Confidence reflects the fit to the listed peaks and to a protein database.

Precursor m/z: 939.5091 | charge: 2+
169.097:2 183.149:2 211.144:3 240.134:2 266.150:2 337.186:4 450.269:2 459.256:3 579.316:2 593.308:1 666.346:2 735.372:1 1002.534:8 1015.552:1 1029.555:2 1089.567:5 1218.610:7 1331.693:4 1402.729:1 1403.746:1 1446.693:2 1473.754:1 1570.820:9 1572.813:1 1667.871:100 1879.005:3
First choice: PLPPAAIESPAVAAPAYSR (99%)
PTMs: none
Formula: C86H136N22O25
Calculated mass: 1877.0047 Da
Protein: Heat shock protein beta-1 (HSPB1, P04792)
Position in protein: 57-75
Protein's organism: Homo sapiens
Order not fixed by the main ion series: P1-L2, P10-V12, P15-R19
Annotation:
169.097 int PA
183.149 a2
211.144 b2
240.134 int PAA
266.150 int PPA
337.186 int PPAA
450.269 int PPAAI
579.316 int PPAAIE
593.308 y5
666.346 y13++
735.372 y7
1002.534 y10
1089.567 y11
1218.610 y12
1331.693 y13
1402.729 y14
1473.754 y15
1570.820 y16
1667.871 y17

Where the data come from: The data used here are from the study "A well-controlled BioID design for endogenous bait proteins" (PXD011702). The material is from Homo sapiens. Conditions of this sample: strain: HCT116; material: cells; treatment: doxorubicin and biotin; dose: doxorubicin 1 µM; biotin 50 µM; time: 24 h; medium: McCoy's 5A with dialyzed FBS; extract: streptavidin enrichment of biotinylated proteins. The digestion used trypsin. Spectra were acquired on Q Exactive. Peaks come from MaxQuant's processed lists, in which most multiply charged fragments are given as 1+.